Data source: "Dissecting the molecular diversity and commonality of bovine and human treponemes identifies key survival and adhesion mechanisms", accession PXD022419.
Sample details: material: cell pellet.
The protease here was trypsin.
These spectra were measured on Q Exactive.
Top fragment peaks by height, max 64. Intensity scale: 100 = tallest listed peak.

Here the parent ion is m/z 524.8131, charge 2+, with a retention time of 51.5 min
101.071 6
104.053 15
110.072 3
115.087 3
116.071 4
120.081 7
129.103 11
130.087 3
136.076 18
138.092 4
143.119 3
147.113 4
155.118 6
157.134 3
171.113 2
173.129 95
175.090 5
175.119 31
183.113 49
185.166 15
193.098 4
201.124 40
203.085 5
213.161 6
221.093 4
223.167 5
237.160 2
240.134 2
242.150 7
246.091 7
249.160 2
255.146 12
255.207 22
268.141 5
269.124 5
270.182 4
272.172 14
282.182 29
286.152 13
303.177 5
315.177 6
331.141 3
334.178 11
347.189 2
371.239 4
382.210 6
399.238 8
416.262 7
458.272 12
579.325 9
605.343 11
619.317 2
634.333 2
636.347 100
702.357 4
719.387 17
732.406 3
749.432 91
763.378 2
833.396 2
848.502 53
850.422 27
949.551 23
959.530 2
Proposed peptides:
  VTVLGYLQR 99%
Molecular formula: C48H81N13O13; Calculated monoisotopic mass: 1047.6077 Da; Matched intensity: 72%; Backbone bonds with an ion: 8 of 8; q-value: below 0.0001; Order not fixed by the main ion series: none
Ion assignments: y1 175.119, y2 303.177, y3 416.262, y4 579.325, y5 636.347, y6 749.432, y7 848.502, y8 949.551, b2 201.124, y2-NH3 286.152, y3-NH3 399.238, y5-NH3 619.317, y6-NH3 732.406, b2-H2O 183.113, b3-H2O 282.182, a2 173.129, internal LG-CO 143.119, internal LG 171.113, internal VL-CO 185.166, internal GY-CO 193.098, internal VL 213.161, internal GY 221.093, internal LQ 242.150, internal VLG 270.182, internal LGY 334.178, immonium Q 101.071, immonium Y 136.076
Likely co-fragmented peptide: SIMNFSVPR (2+), giving y2 272.172, y3 371.239, y4 458.272, y5 605.343, y6 719.387, y7 850.422